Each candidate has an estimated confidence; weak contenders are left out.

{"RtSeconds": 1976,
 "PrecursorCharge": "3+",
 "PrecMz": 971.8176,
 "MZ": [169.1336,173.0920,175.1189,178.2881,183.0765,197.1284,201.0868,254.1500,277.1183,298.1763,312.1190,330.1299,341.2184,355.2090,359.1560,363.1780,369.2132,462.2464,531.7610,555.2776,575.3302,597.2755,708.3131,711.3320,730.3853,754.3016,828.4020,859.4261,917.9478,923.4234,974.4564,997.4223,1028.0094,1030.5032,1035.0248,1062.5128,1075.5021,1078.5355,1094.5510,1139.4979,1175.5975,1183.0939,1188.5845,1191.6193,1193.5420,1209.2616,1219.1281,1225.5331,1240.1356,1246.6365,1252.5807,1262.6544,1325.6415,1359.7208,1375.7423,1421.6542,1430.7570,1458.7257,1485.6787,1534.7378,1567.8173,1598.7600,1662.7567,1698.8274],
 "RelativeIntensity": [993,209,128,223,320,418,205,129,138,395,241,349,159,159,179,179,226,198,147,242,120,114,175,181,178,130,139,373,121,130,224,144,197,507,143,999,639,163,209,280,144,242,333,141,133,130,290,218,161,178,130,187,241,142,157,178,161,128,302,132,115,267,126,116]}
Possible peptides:
1) EAEFPTGIMLEQHAIAIPHC(+57.02)EAIHAK | 0.90
Modified residues: carbamidomethylation on C20
Monoisotopic mass: 2912.4313 Da
Share of listed intensity explained: 30%
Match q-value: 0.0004
Protein match: PTS system galactitol-specific EIIA component (gatA, P69814)
Organism: Escherichia coli
Order not fixed by the main ion series: E1-A2, P5-I8, M9-Q12, P18-H19, C20-I23, H24-K26
Peak annotations: 173.0920 = a_2 | 183.0765 = b_2-H2O | 201.0868 = b_2 | 312.1190 = b_3-H2O | 330.1299 = b_3 | 355.2090 = y_3 | 369.2132 = internal PTGI | 531.7610 = y_9^2 | 708.3131 = internal PHC(+57.02)EAI | 828.4020 = y_7 | 917.9478 = b_17-NH3^2 | 1035.0248 = y_18^2 | 1062.5128 = y_9 | 1175.5975 = y_10 | 1219.1281 = y_22^2 | 1246.6365 = y_11 | 1359.7208 = y_12 | 1430.7570 = y_13 | 1567.8173 = y_14

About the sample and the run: The sample was obtained from Escherichia coli. Sample details: run type: fraction series; strain: K12; material: affinity pull-down eluate from cell lysate; genotype: SPA-tagged nusG; treatment: anti-FLAG pull-down, bait NusG; extract: sulfo-SDA crosslinked tryptic peptides, peptide size exclusion fraction; fraction: SEC fraction 06. The digest was prepared with trypsin. Tandem mass spectra were obtained on Orbitrap Fusion Lumos.